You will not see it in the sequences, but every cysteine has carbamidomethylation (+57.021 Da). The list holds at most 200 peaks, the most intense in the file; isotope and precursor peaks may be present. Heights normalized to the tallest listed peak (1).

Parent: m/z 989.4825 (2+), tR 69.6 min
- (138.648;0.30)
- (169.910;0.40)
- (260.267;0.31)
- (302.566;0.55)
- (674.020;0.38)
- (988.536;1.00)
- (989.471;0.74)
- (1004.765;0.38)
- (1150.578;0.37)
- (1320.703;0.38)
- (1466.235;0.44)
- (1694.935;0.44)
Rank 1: GEWDVAAVAKNEFDLEGK
How sure: 60%
Other possibilities: something else (prob. 40%)
Neutral mass: 1976.950 Da
Fragment matches:
y10	1150.578
y12	1320.703

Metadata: The sample material stems from Aspergillus brasiliensis CBS 101740. Protease: trypsin. The instrument used was Q Exactive HF.